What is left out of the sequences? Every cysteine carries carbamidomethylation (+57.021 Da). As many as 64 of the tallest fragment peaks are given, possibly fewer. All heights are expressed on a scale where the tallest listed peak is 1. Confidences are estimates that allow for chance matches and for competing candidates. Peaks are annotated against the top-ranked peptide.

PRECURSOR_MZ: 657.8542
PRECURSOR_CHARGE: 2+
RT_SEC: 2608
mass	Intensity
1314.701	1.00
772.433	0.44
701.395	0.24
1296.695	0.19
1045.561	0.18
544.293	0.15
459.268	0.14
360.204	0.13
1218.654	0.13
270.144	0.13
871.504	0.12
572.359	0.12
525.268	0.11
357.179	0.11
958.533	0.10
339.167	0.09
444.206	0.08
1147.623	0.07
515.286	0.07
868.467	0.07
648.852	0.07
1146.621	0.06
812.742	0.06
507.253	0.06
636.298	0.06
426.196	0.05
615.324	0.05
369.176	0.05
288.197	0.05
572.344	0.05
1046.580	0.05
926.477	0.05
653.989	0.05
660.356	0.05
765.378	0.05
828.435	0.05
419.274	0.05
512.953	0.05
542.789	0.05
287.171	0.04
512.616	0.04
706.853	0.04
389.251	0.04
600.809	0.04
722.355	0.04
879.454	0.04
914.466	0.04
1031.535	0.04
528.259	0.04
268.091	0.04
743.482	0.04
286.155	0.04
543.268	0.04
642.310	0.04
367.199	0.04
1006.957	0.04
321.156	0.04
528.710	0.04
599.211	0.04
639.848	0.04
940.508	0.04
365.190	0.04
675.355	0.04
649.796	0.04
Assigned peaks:
270.144  b3+
286.155  y3-NH3+
339.167  b4-H2O+
357.179  b4+
360.204  y4+
426.196  b5-H2O+
444.206  b5+
459.268  y5+
515.286  a6+
525.268  b6-H2O+
543.268  b6+
572.359  y6+
600.809  y13-NH3++
648.852  precursor-H2O++
701.395  y7+
772.433  y8+
871.504  y9+
940.508  y10-H2O+
958.533  y10+
1045.561  y11+
1146.621  y12+
1147.623  y12+ M+1
1314.701  precursor+
Peptide call: PATSSVAEIVGGAR (confident, 99%)
Chemical formula: C55H95N17O20
Calculated monoisotopic mass: 1313.6939 Da
Mass error: -0.1 ppm
Explained intensity: 62%
Protein: Phospho-2-dehydro-3-deoxyheptonate aldolase (CCNA_01463, A0A0H3C6M7)
Organism: Caulobacter vibrioides
Observed mass: 1313.694 Da

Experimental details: The sample material stems from Caulobacter vibrioides NA1000. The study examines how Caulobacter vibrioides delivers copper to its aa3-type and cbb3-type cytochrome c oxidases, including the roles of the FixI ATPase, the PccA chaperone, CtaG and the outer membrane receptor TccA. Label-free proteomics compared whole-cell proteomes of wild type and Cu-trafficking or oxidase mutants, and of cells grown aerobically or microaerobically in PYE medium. Sample conditions: strain: NA1000; material: whole cells. Protein digestion was performed with trypsin. Instrument used: timsTOF Pro.